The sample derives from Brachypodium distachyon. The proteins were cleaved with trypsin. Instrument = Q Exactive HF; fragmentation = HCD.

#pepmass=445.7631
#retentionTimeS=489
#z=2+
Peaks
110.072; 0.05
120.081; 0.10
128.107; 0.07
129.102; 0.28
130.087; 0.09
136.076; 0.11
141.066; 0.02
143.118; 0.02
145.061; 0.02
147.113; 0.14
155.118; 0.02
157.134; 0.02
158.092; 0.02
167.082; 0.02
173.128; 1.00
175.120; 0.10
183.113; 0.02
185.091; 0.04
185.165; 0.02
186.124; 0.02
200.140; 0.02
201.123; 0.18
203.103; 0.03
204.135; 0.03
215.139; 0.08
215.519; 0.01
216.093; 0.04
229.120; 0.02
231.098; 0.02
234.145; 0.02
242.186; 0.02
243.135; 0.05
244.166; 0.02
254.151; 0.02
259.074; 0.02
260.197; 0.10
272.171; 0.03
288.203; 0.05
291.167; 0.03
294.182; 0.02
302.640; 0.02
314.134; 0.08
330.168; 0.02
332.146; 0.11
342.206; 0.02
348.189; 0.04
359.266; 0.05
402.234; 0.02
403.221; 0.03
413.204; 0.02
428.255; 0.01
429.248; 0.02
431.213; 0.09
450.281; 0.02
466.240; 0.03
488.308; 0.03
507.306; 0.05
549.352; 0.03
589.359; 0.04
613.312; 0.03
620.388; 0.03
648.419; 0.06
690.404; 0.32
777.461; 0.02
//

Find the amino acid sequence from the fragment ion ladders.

From precursor m/z 445.7631 and charge 2+, the neutral mass comes to 889.512 Da.

From a start of water plus a proton (19.018), the y ions read from the C-terminal end:
y1 147.113: +128.095 = K
y2 260.197: +113.084 = L/I
y3 359.266: +99.069 = V
y4 488.308: +129.042 = E
y5 589.359: +101.051 = T
y6 690.404: +101.045 = T
What is left from the last y ion to MH+: 200.11 = maybe L/I + S, or T + V; order not shown

The b series is read from the N-terminus and starts from a proton (1.007):
b2 201.123: +200.116 = maybe L/I + S, or T + V; order not shown
b4 403.221: +202.098 = a mass that would fit T + T

Sequence with mass gaps: [200.116 Da]TTEVLK. Mass does not tell L from I, so L stands for either.

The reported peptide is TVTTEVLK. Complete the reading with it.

The gap of 200.116 is TV, calculated 200.116.
The peptide's calculated mass is 889.512 Da.

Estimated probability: 0.99
Fragment annotation: a2+ = 173.128, y6+ = 690.404, y1-H2O+ = 129.102, b2+ = 201.123, y1+ = 147.113, int(TTE) = 332.146, y2+ = 260.197, y1-NH3+ = 130.087, int(VTTE) = 431.213, int(TTE-H2O) = 314.134, y3+ = 359.266, int(TT-H2O) = 185.091, y5+ = 589.359, int(TT) = 203.103, y4+ = 488.308, b4+ = 403.221, int(TEV) = 330.168, b2-H2O+ = 183.113, int(EV) = 229.120, int(TE) = 231.098, y2-H2O+ = 242.186, int(EVL) = 342.206